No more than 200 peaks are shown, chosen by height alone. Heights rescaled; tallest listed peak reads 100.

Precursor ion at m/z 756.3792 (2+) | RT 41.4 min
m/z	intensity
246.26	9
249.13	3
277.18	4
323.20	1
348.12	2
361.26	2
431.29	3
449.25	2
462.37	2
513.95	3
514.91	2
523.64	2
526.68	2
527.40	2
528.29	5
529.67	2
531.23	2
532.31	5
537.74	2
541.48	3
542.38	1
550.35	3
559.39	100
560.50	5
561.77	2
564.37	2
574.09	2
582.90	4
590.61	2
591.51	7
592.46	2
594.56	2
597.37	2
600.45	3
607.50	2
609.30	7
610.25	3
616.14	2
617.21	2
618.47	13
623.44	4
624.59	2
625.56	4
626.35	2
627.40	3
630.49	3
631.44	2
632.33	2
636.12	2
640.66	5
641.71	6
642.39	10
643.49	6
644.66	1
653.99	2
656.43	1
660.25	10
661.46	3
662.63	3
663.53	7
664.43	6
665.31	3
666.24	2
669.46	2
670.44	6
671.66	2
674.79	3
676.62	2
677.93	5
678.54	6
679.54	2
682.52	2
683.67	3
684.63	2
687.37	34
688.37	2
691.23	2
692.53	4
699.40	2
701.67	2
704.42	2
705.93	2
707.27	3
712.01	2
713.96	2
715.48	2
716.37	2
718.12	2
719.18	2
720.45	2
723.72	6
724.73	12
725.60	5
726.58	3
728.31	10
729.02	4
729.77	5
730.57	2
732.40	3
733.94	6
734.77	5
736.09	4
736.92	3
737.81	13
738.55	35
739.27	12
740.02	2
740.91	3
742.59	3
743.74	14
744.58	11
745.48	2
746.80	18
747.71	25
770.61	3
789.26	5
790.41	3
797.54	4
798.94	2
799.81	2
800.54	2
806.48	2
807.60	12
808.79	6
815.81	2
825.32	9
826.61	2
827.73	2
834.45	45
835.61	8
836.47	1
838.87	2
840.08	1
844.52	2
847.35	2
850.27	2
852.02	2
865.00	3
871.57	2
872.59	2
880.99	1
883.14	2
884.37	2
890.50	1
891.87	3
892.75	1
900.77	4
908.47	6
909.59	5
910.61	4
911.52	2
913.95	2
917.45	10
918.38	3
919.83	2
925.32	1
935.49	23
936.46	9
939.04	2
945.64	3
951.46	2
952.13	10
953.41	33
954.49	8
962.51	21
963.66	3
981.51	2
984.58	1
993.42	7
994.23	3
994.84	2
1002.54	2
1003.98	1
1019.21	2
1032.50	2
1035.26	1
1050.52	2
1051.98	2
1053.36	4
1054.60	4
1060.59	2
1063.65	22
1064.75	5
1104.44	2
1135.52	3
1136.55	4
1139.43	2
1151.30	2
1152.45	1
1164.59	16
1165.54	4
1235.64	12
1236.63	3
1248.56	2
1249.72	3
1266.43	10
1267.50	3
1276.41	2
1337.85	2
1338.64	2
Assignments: y2 246.26, y4 462.37, y5 559.39, y6 687.37, y7 834.45, y8 962.51, y9 1063.65, y10 1164.59, y11 1235.64, y11^2 618.47, b2 277.18, b5 550.35, b7 825.32, b8 953.41, b4-H2O 431.29, b8-H2O 935.49, b11-H2O 1248.56, a2 249.13, prec-H2O^2 747.71, y5 iso1 560.50, y6 iso1 688.37, y7 iso1 835.61, b8 iso1 954.49, y8 iso1 963.66, y9 iso1 1064.75, y10 iso1 1165.54, y11 iso1 1236.63
Interpretation: YLATTQFQPTDAR
Match confidence: very strong, 99%
Formula: C67H102N18O22 | Calculated mass: 1510.7416 Da | Precursor error: +1.5 ppm | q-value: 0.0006 | Neutral mass: 1510.744 Da

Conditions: organism=Magallana gigas. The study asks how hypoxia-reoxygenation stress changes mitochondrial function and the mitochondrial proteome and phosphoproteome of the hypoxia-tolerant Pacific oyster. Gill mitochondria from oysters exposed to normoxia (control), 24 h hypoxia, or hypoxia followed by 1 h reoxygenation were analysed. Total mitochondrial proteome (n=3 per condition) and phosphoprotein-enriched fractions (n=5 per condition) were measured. Sample conditions: material: gill mitochondria. The proteins had been digested by trypsin. MS2 fragmentation method: CID. Fragment m/z values are accurate only to about 0.5.